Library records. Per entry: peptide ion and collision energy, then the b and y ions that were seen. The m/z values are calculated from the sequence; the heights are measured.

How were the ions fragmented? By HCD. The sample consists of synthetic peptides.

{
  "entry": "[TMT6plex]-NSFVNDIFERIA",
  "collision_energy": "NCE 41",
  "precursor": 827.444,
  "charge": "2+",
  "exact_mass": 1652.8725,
  "peak_list": {"203.139": [0.03, "y2"], "344.213": [0.23, "b1"], "359.240": [0.19, "y3"], "431.245": [0.25, "b2"], "488.283": [0.06, "y4"], "578.314": [0.39, "b3"], "635.351": [0.11, "y5"], "677.382": [0.30, "b4"], "726.378": [0.08, "b10(2+)"], "748.435": [0.58, "y6"], "791.425": [0.12, "b5"], "863.462": [0.06, "y7"], "906.452": [1.00, "b6"], "977.505": [0.08, "y8"], "1019.536": [0.20, "b7"], "1076.573": [0.05, "y9"], "1166.604": [0.05, "b8"], "1223.642": [0.06, "y10"], "1295.647": [0.08, "b9"], "1310.674": [0.07, "y11"]}
}

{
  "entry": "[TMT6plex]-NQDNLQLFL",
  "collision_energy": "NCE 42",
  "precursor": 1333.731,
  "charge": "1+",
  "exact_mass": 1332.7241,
  "peak_list": {"344.213": [0.57, "b1"], "472.272": [0.24, "b2"], "587.299": [1.00, "b3"], "701.342": [0.63, "b4"], "814.426": [0.17, "b5"], "942.484": [0.08, "b6"]}
}

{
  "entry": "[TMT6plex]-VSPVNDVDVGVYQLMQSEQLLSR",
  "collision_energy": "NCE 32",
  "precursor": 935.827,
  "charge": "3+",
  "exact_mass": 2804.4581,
  "peak_list": {"175.119": [0.20, "y1"], "262.151": [0.60, "y2"], "329.239": [0.16, "b1"], "375.235": [0.31, "y3"], "416.271": [0.15, "b2"], "488.319": [0.21, "y4"], "612.392": [0.35, "b4"], "616.378": [0.19, "y5"], "726.435": [0.20, "b5"], "745.420": [0.26, "y6"], "832.452": [0.64, "y7"], "841.462": [0.56, "b6"], "940.530": [0.31, "b7"], "960.511": [0.63, "y8"], "1055.557": [0.94, "b8"], "1091.551": [1.00, "y9"], "1154.625": [0.49, "b9"], "1204.635": [0.54, "y10"], "1211.647": [0.51, "b10"], "1310.715": [0.50, "b11"], "1332.694": [0.34, "y11"], "1473.779": [0.24, "b12"], "1495.757": [0.59, "y12"], "1601.837": [0.13, "b13"], "1651.847": [0.15, "y14"], "1714.921": [0.17, "b14"]}
}

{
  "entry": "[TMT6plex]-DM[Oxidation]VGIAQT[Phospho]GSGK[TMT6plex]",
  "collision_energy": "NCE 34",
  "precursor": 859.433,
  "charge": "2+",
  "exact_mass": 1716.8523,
  "peak_list": {"345.197": [0.58, "b1"], "376.276": [0.23, "y1"], "433.297": [0.29, "y2"], "492.233": [0.25, "b2"], "520.329": [0.14, "y3"], "577.351": [1.00, "y4"], "591.301": [0.18, "b3"], "648.322": [0.20, "b4"], "758.365": [0.03, "y5"], "761.406": [0.31, "b5"], "832.444": [0.16, "b6"], "957.460": [0.07, "y7"], "960.502": [0.11, "b7"], "1127.566": [0.06, "y9"]}
}

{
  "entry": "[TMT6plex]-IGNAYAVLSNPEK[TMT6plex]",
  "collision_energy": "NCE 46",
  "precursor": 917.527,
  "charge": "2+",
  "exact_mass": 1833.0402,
  "peak_list": {"343.254": [0.50, "b1"], "376.276": [0.68, "y1"], "400.276": [0.40, "b2"], "505.318": [0.11, "y2"], "514.319": [1.00, "b3"], "585.356": [0.94, "b4"], "602.371": [0.62, "y3"], "716.414": [0.08, "y4"], "748.419": [0.94, "b5"], "803.446": [0.10, "y5"], "819.456": [0.80, "b6"], "916.530": [0.03, "y6"], "918.525": [0.26, "b7"], "1015.599": [0.02, "y7"], "1031.609": [0.06, "b8"], "1118.641": [0.02, "b9"]}
}

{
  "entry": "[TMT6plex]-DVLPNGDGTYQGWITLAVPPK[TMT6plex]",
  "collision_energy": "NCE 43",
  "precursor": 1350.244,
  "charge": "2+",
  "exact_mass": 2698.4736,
  "peak_list": {"345.197": [0.64, "b1"], "376.276": [1.00, "y1"], "444.266": [0.62, "b2"], "473.328": [0.57, "y2"], "557.350": [0.70, "b3"], "570.381": [0.69, "y3"], "654.402": [0.02, "b4"], "669.450": [0.03, "y4"], "768.445": [0.07, "b5"], "825.467": [0.03, "b6"], "940.494": [0.14, "b7"], "997.515": [0.04, "b8"], "1098.563": [0.08, "b9"], "1261.626": [0.05, "b10"], "1389.685": [0.03, "b11"], "1446.706": [0.04, "b12"]}
}

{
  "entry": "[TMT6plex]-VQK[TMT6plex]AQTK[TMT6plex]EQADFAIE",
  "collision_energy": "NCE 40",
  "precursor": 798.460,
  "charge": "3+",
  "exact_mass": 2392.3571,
  "peak_list": {"148.060": [0.56, "y1"], "261.145": [0.44, "y2"], "329.239": [0.78, "b1"], "407.781": [0.28, "b3(2+)"], "443.300": [0.22, "b4(2+)"], "457.297": [0.28, "b2"], "507.329": [0.28, "b5(2+)"], "557.853": [0.11, "b6(2+)"], "736.482": [0.11, "b7(2+)"], "801.003": [0.17, "b8(2+)"], "814.555": [0.11, "b3"], "865.032": [0.17, "b9(2+)"], "900.551": [0.11, "b10(2+)"], "958.064": [1.00, "b11(2+)"], "1013.651": [0.06, "b5"], "1031.599": [0.17, "b12(2+)"], "1067.117": [0.11, "b13(2+)"]}
}

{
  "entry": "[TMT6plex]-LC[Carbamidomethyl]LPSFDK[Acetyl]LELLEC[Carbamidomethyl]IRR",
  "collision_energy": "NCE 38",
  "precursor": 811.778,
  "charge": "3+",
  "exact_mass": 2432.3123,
  "peak_list": {"175.119": [0.65, "y1"], "302.671": [0.33, "y4(2+)"], "331.220": [0.04, "y2"], "343.254": [0.34, "b1"], "367.192": [0.04, "y5(2+)"], "423.734": [0.07, "y6(2+)"], "480.276": [0.31, "y7(2+)"], "503.285": [0.53, "b2"], "544.798": [0.06, "y8(2+)"], "601.340": [0.10, "y9(2+)"], "604.335": [0.08, "y4"], "616.369": [0.73, "b3"], "616.831": [0.13, "b8(2+)"], "673.373": [0.10, "b9(2+)"], "686.392": [1.00, "y10(2+)"], "733.377": [0.08, "y5"], "743.906": [0.06, "y11(2+)"], "800.454": [0.25, "b5"], "817.440": [0.03, "y12(2+)"], "846.461": [0.08, "y6"], "909.483": [0.44, "y14(2+)"], "947.522": [0.12, "b6"], "959.545": [0.08, "y7"], "966.025": [0.05, "y15(2+)"], "1046.040": [0.27, "y16(2+)"], "1062.549": [0.54, "b7"], "1088.588": [0.08, "y8"], "1130.108": [0.12, "b16(2+)"], "1232.655": [0.17, "b8"], "1371.778": [0.07, "y10"], "1474.781": [0.05, "b10"]}
}

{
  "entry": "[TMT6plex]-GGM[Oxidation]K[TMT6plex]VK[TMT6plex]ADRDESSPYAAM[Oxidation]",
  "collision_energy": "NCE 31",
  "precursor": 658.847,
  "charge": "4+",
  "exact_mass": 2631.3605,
  "peak_list": {"166.053": [0.58, "y1"], "237.090": [0.35, "y2"], "308.127": [0.07, "y3"], "497.637": [0.03, "b8(3+)"], "568.244": [0.02, "y5"], "588.013": [0.04, "b10(3+)"], "631.027": [0.02, "b11(3+)"], "689.049": [0.08, "b13(3+)"], "721.400": [0.04, "b14(3+)"], "745.952": [0.02, "b8(2+)"], "775.754": [0.57, "b15(3+)"], "799.433": [1.00, "b16(3+)"], "823.112": [0.66, "b17(3+)"], "1033.069": [0.01, "b13(2+)"], "1163.127": [0.01, "b15(2+)"]}
}

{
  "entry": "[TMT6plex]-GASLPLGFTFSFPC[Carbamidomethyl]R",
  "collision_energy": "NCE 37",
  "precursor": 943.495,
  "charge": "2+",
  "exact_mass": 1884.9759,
  "peak_list": {"175.119": [0.18, "y1"], "287.192": [0.19, "b1"], "335.150": [0.01, "y2"], "358.229": [0.30, "b2"], "432.202": [0.22, "y3"], "445.261": [1.00, "b3"], "558.345": [0.81, "b4"], "579.271": [0.09, "y4"], "655.398": [0.05, "b5"], "664.826": [0.01, "y11(2+)"], "666.303": [0.10, "y5"], "768.482": [0.14, "b6"], "813.371": [0.09, "y6"], "825.503": [0.18, "b7"], "914.419": [0.10, "y7"], "972.572": [0.14, "b8"], "1061.487": [0.06, "y8"], "1073.619": [0.09, "b9"], "1118.509": [0.20, "y9"], "1220.688": [0.05, "b10"], "1231.593": [0.10, "y10"], "1307.720": [0.08, "b11"], "1328.646": [0.92, "y11"], "1441.730": [0.10, "y12"], "1454.788": [0.03, "b12"], "1528.762": [0.14, "y13"], "1599.799": [0.04, "y14"], "1711.872": [0.06, "b14"]}
}

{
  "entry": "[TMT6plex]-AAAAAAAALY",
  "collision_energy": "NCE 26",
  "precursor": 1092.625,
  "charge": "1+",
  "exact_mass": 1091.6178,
  "peak_list": {"301.207": [0.05, "b1"], "372.244": [0.08, "b2"], "443.282": [0.15, "b3"], "514.319": [0.26, "b4"], "585.356": [0.42, "b5"], "656.393": [0.56, "b6"], "727.430": [0.73, "b7"], "798.467": [1.00, "b8"], "911.551": [0.67, "b9"]}
}

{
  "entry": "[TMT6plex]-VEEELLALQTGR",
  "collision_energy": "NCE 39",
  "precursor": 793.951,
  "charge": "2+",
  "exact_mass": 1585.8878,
  "peak_list": {"175.119": [0.67, "y1"], "232.140": [0.25, "y2"], "329.239": [1.00, "b1"], "333.188": [0.27, "y3"], "458.281": [0.66, "b2"], "461.247": [0.20, "y4"], "574.331": [0.19, "y5"], "587.324": [0.40, "b3"], "645.368": [0.28, "y6"], "716.366": [0.85, "b4"], "758.452": [0.22, "y7"], "829.450": [0.89, "b5"], "871.536": [0.30, "y8"], "942.535": [0.46, "b6"], "1000.579": [0.19, "y9"], "1013.572": [0.52, "b7"], "1126.656": [0.12, "b8"], "1129.621": [0.21, "y10"], "1254.714": [0.03, "b9"], "1258.664": [0.29, "y11"], "1412.783": [0.09, "b11"]}
}

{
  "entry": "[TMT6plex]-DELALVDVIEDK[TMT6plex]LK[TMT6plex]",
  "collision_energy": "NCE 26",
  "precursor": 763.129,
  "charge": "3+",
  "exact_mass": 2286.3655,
  "peak_list": {"345.197": [0.06, "b1"], "376.276": [0.13, "y1"], "423.812": [1.00, "y3(2+)"], "474.240": [0.08, "b2"], "481.326": [0.16, "y4(2+)"], "489.360": [0.06, "y2"], "545.847": [0.03, "y5(2+)"], "587.324": [0.04, "b3"], "602.389": [0.05, "y6(2+)"], "651.924": [0.45, "y7(2+)"], "658.361": [0.04, "b4"], "709.437": [0.06, "y8(2+)"], "758.971": [0.05, "y9(2+)"], "771.445": [0.04, "b5"], "815.513": [0.03, "y10(2+)"], "851.032": [0.04, "y11(2+)"], "870.513": [0.02, "b6"], "900.014": [0.04, "b12(2+)"], "907.574": [0.05, "y12(2+)"], "956.556": [0.07, "b13(2+)"], "972.095": [0.03, "y13(2+)"], "985.540": [0.07, "b7"], "1090.687": [0.02, "y5"]}
}

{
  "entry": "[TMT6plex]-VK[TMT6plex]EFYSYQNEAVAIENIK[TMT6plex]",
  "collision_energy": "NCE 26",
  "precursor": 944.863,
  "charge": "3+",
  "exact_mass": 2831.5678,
  "peak_list": {"329.239": [0.03, "b1"], "376.276": [0.50, "y1"], "408.273": [0.06, "b3(2+)"], "481.807": [0.05, "b4(2+)"], "489.360": [0.16, "y2"], "508.321": [0.03, "y7(2+)"], "563.339": [0.12, "b5(2+)"], "603.403": [0.38, "y3"], "606.855": [0.11, "b6(2+)"], "688.387": [0.13, "b7(2+)"], "732.445": [0.76, "y4"], "752.416": [0.33, "b8(2+)"], "809.438": [0.22, "b9(2+)"], "810.943": [0.05, "y12(2+)"], "845.529": [0.53, "y5"], "873.959": [0.64, "b10(2+)"], "909.477": [1.00, "b11(2+)"], "916.567": [0.99, "y6"], "959.012": [0.91, "b12(2+)"], "962.608": [0.04, "b4"], "994.530": [0.49, "b13(2+)"], "1015.635": [0.31, "y7"], "1051.072": [0.14, "b14(2+)"], "1086.672": [0.16, "y8"], "1115.593": [0.07, "b15(2+)"], "1125.671": [0.04, "b5"], "1172.615": [0.04, "b16(2+)"], "1215.715": [0.06, "y9"], "1229.157": [0.04, "b17(2+)"], "1329.758": [0.04, "y10"]}
}